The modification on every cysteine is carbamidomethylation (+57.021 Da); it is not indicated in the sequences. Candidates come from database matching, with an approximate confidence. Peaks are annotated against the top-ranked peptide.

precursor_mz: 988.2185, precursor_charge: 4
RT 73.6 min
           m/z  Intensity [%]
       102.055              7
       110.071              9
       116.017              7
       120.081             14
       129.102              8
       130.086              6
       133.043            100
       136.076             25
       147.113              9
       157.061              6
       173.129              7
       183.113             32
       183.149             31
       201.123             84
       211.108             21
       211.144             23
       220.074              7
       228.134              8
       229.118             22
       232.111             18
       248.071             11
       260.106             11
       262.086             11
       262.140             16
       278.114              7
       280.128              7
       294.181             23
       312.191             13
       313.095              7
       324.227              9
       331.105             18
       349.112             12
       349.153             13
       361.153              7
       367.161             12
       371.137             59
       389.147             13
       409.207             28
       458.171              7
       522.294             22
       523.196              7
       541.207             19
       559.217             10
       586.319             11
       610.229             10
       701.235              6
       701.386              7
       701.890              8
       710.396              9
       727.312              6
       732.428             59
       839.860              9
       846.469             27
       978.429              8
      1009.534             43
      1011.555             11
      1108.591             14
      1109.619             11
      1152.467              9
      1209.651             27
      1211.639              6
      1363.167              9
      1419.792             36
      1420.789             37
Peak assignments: 102.055 is a1, 110.071 is Imm-H, 120.081 is Imm-F, 129.102 is y1-H2O, 130.086 is y1-NH3, 133.043 is Imm-C(cam), 136.076 is Imm-Y, 147.113 is y1, 183.149 is int(LP-CO), 201.123 is a2, 211.108 is b2-H2O, 211.144 is int(LP), 220.074 is int(CS-CO), 228.134 is int(VQ), 229.118 is b2, 232.111 is int(VC-CO), 248.071 is int(CS), 260.106 is int(VC), 262.086 is int(TC), 262.140 is y2, 278.114 is int(YN), 294.181 is int(PLT-H2O), 312.191 is int(PLT), 324.227 is int(LPL), 361.153 is a3, 371.137 is b3-H2O, 389.147 is b3, 409.207 is y3, 458.171 is b4-H2O, 522.294 is y4, 559.217 is b5-H2O, 586.319 is int(PLLFD), 701.386 is y12-H2O^2, 701.890 is y12-NH3^2, 710.396 is y12^2, 732.428 is y6, 846.469 is y7, 1009.534 is y8, 1108.591 is y9, 1209.651 is y10, 1419.792 is y12, 1420.789 is y12+i
Candidates:
1. EVCSTCVQDFSNCSGHLGHIELPLTVYNPLLFDK 0.90
Mods: only the fixed ones
Molecular formula: C173H265N45O55S3
Mass error: -0.9 ppm
Backbone bonds with an ion: 12 of 33
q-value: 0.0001
Protein: DNA-directed RNA polymerase I subunit RPA1 (POLR1A, O95602)
Measured neutral mass: 3948.845 Da

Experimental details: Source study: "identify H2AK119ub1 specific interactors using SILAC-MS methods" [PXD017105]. Origin (species): Homo sapiens. The sample: strain: HEK293T; material: nuclear extract pull-down; extract: mononucleosome pull-down, in-gel digest; bait: H2AK119ub1 mononucleosome and unmodified H2A mononucleosome mixed. Enzyme: trypsin. Instrument: Q Exactive, HCD.